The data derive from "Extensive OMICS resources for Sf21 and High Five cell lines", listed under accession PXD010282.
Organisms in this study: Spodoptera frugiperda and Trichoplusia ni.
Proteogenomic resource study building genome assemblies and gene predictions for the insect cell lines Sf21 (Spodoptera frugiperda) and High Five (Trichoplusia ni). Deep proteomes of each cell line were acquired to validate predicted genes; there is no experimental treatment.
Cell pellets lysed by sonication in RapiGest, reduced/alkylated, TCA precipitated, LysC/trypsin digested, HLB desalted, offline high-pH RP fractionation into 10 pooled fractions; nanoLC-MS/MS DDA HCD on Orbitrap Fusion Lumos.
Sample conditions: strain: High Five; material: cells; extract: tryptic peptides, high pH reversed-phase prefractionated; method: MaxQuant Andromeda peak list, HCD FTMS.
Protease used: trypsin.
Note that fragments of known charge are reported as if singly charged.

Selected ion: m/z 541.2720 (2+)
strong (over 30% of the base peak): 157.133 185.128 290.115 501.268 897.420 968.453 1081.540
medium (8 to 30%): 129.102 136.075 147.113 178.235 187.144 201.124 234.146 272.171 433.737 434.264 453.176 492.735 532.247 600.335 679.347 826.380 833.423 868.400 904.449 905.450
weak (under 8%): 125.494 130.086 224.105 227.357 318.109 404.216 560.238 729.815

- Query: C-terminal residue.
  Lysine [K].

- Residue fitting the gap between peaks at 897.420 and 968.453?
  Gap of 71.033 observed, consistent with residue mass 71.037 for alanine (A).

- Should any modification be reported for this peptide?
  Yes, oxidation on M4.

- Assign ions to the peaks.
  147.11 [y1+ +K]; 234.15 [y2+ +S]; 434.26 [y4+ +SL]; 679.35 [y6+ +NM]; 826.38 [y7+ +M[+15.9949]]; 897.42 [y8+ +A]; 968.45 [y9+ +A]; 185.13 [b2+ +IA]; 129.10 [y1-H2O+]; 130.09 [y1-NH3+]; 833.42 [y8-CH4SO+]; 157.13 [a2+]; 1081.54 [parent+]; 290.12 [internal AAM[+15.9949]]

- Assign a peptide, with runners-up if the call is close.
  IAAM[+15.9949]NMSLSK (high)

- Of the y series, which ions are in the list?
  y1, y2, y4, y6, y7, y8 and y9.

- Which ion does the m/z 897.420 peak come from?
  The identity of the m/z 897.420 peak is y8+: the last 8 residues (AMNMSLSK), charge 1+.